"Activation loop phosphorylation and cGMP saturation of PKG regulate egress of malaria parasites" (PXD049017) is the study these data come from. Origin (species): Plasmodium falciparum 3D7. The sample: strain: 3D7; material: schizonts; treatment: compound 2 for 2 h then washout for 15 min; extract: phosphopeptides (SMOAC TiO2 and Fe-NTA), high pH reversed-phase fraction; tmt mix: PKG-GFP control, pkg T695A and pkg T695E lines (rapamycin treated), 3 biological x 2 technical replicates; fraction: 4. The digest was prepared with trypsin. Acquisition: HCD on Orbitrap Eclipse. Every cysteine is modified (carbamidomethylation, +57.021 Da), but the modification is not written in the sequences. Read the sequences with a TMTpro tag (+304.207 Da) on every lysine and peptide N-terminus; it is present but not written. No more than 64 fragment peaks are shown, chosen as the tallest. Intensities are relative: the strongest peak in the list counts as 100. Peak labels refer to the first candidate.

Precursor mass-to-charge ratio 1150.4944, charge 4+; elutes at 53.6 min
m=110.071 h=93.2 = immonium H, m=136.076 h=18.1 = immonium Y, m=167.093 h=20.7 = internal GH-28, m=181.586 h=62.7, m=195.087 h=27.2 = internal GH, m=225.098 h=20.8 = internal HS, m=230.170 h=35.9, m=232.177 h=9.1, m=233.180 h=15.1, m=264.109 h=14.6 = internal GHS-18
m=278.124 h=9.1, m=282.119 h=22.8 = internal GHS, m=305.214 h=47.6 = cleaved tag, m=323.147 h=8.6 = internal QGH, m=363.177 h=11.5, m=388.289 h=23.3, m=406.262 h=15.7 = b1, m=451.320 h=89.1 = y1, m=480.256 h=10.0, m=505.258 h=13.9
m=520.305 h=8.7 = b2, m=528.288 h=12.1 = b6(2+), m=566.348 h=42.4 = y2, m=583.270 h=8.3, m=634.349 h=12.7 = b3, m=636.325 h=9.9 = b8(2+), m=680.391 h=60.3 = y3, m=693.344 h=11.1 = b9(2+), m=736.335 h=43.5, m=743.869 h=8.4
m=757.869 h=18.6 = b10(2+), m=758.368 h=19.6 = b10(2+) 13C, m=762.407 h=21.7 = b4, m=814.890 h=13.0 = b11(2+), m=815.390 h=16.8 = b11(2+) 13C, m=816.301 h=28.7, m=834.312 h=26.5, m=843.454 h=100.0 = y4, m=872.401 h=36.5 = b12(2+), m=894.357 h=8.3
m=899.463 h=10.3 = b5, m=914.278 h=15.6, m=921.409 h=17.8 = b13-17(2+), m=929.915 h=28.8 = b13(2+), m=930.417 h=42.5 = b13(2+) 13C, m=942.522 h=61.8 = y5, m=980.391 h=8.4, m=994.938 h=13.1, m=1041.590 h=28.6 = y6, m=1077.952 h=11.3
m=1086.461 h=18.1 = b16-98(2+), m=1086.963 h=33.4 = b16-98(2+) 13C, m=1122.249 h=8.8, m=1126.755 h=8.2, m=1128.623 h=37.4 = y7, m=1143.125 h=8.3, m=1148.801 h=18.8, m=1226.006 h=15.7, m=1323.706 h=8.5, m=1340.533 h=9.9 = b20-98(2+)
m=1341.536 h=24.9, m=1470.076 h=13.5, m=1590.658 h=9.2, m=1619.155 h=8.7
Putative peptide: TNNQHRSENENDDES(+79.97)DYDDDEELQGHSVVYNDK (confidence 0.99)
Mods: phosphorylation on S15; Elemental formula: C172[13C]14H279N50[15N]4O80P; Calculated monoisotopic mass: 4597.9512 Da; Matched intensity: 68%; Bond coverage: 19 of 32; Source protein: Uncharacterized protein (PF3D7_0113200, B9ZSJ1); Observed mass: 4597.948 Da; Order not fixed by the main ion series: S7-E8, E14-H26